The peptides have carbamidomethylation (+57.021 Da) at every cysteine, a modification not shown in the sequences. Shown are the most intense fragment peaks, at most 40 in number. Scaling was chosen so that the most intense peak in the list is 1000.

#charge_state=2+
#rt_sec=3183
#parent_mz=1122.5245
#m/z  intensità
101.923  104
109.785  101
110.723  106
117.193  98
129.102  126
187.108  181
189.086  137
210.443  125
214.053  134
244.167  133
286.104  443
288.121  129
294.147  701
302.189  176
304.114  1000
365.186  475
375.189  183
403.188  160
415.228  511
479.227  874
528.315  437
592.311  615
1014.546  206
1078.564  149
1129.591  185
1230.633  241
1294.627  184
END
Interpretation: TSDVGETM[Oxidation]LTDGTTNIINAM[Oxidation]K (90%)
Monoisotopic mass: 2243.0297 Da; Precursor error: +2.1 ppm; Matched intensity: 83%; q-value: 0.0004; Protein match: NAD(P)-binding domain-containing protein (PHATRDRAFT_42659, B7FP35); Position in protein: 131-151; Taxon: Phaeodactylum tricornutum; Neutral mass: 2243.034 Da; Order not fixed by the main ion series: T1-S2, G5-L9, T10-D11, G12-I16, M20-K21
Peak identities: 129.102 = y1-18; 189.086 = b2; 286.104 = b3-18; 288.121 = int(GET); 294.147 = y2; 304.114 = b3; 365.186 = y3; 375.189 = a4; 403.188 = b4; 415.228 = y4-64; 479.227 = y4; 528.315 = y5-64; 592.311 = y5; 1078.564 = y10; 1129.591 = y11-64; 1230.633 = y12-64; 1294.627 = y12

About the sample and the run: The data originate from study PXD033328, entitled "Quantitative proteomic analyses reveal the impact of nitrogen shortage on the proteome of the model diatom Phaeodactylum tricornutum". The sample was obtained from Phaeodactylum tricornutum. Conditions of this sample: strain: Pt1 CCMP2561; material: cells; time: 7 days. Enzyme: trypsin. Instrument used: Q Exactive HF. Fragmentation used: HCD.